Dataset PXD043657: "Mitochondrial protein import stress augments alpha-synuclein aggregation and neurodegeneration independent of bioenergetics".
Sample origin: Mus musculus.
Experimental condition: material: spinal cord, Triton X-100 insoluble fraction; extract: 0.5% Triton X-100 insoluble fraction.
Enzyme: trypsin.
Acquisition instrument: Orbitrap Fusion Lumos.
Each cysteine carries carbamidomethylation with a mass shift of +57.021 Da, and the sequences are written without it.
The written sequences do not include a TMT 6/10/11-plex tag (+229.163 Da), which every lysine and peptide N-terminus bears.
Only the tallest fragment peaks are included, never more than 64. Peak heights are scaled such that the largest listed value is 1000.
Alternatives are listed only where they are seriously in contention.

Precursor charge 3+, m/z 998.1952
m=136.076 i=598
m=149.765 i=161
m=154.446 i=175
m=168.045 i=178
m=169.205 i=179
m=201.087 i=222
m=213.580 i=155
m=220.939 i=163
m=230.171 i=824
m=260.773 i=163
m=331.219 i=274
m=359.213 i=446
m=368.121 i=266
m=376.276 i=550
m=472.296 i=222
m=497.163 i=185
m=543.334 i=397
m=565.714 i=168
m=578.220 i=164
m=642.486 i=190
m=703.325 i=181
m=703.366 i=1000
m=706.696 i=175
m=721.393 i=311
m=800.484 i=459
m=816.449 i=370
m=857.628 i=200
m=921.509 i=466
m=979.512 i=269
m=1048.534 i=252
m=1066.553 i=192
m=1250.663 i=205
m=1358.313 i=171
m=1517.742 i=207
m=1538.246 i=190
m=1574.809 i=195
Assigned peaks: 376.276 y1+ +K, 721.393 y4+ +TED, 921.509 y6+ +TV, 359.213 b1+ +E, 472.296 b2+ +L, 543.334 b3+ +A, 703.366 b4+ +C, 816.449 b5+ +I, 979.512 b6+ +Y, 1066.553 b7+ +S, 1250.663 b9+ +AL, 1048.534 b7-H2O+, 331.219 a1+, 368.121 internal-HDD, 497.163 internal-HDDE, 136.076 imm(Y), 230.171 tag ion
Likeliest peptide: ELACIYSALILHDDEVTVTEDK
How sure: confident, 99%
Other possibilities: none found
Modified residues: only the fixed ones
Theoretical neutral mass: 2991.5516 Da
Error: +4.0 ppm
Matched intensity: 65%
Backbone bonds with an ion: 11 of 21
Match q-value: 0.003
Observed mass: 2991.564 Da
Order not fixed by the main ion series: A8-L9, I10-V16, T17-V18, T19-D21